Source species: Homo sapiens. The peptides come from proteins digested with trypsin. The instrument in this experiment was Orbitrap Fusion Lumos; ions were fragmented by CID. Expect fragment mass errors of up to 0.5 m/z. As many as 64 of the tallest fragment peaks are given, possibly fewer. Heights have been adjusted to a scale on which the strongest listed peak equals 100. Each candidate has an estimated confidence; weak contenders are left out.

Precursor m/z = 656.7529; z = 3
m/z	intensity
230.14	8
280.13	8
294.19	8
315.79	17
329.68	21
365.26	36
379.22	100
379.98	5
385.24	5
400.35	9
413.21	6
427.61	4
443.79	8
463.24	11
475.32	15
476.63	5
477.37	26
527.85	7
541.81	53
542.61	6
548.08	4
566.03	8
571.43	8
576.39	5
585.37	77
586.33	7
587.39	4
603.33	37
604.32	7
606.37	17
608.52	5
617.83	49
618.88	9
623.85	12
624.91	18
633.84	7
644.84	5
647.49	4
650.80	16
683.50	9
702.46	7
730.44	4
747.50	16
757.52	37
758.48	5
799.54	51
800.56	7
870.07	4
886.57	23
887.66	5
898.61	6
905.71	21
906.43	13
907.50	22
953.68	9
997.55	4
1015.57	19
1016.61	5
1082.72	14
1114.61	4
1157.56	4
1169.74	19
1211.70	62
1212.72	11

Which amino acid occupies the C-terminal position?
V = valine.

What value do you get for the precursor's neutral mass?
That works out to 1967.237 Da: (m/z − 1.00728) × 3.

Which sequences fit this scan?
(+229.16)-K(+229.16)AVPVESPVQK(+229.16)V
Match confidence: high, 99%

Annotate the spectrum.
294.19 -> b1^2 | 329.68 -> b2^2 | 379.22 -> b3^2 | 400.35 -> y5^2 | 443.79 -> y6^2 | 475.32 -> y2 | 477.37 -> b5^2 | 541.81 -> b6^2 | 576.39 -> b7-H2O^2 | 585.37 -> b7^2 or y3-H2O | 603.33 -> y3 | 604.32 -> y3+i | 606.37 -> y9^2 | 617.83 -> b11^3 | 624.91 -> b8-H2O^2 | 633.84 -> b8^2 | 650.80 -> parent-H2O^3 | 683.50 -> b9^2 | 702.46 -> y4 | 747.50 -> b10^2 | 757.52 -> b3 | 758.48 -> b3+i | 799.54 -> y5 | 800.56 -> y5+i | 886.57 -> y6 | 887.66 -> y6+i | 953.68 -> b5 | 997.55 -> y7-H2O | 1015.57 -> y7 | 1016.61 -> y7+i | 1082.72 -> b6 | 1114.61 -> y8 | 1169.74 -> b7 | 1211.70 -> y9 | 1212.72 -> y9+i

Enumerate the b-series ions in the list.
b1, b2, b3, b5, b6, b7, b8, b9, b10 and b11.

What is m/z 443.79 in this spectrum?
What appears at m/z 443.79 is y6^2, namely the last 6 residues (SPVQKV), charge 2+.